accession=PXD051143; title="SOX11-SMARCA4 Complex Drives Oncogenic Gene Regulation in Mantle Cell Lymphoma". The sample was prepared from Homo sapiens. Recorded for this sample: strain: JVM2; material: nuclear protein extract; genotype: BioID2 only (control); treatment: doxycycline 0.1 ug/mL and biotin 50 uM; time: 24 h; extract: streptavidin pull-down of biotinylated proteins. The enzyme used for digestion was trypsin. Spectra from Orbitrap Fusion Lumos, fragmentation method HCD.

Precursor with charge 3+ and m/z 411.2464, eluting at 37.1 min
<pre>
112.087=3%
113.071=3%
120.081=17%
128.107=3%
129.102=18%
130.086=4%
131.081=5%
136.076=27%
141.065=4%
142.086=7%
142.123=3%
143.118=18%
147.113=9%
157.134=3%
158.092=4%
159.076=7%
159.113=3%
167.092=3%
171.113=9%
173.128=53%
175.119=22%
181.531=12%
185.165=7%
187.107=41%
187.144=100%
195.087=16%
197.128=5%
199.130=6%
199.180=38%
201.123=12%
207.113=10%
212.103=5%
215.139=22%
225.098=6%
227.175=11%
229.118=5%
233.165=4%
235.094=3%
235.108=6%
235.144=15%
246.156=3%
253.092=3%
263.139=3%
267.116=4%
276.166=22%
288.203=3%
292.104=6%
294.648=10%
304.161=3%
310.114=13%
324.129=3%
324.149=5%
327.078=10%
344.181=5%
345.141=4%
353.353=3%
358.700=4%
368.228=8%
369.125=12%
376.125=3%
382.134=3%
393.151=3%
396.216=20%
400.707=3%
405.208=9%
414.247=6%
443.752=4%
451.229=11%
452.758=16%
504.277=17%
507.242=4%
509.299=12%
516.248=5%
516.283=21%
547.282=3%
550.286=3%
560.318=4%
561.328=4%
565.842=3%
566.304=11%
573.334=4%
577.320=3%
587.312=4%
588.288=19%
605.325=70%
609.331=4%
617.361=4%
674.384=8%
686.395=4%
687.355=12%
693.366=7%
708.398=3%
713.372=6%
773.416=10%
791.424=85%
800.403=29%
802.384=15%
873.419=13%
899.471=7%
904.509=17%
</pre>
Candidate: TLLIK(cm)TVETR
P(correct): 0.75
Also possible: something unlisted (0.25)
Precursor neutral mass: 1230.717 Da
Matched peaks:
  175.119 y1
  276.166 y2
  405.208 y3
  504.277 y4
  605.325 y5
  791.424 y6
  396.216 y6(2+)
  904.509 y7
  452.758 y7(2+)
  509.299 y8(2+)
  565.842 y9(2+)
  215.139 b2
  158.092 y1-NH3
  587.312 y5-H2O
  773.416 y6-H2O
  443.752 y7-H2O(2+)
  197.128 b2-H2O
  187.144 a2
  173.128 TV-CO internal
  199.180 LL-CO internal
  201.123 TV internal
  227.175 LL internal
  229.118 VE internal
  112.087 immonium R-NH3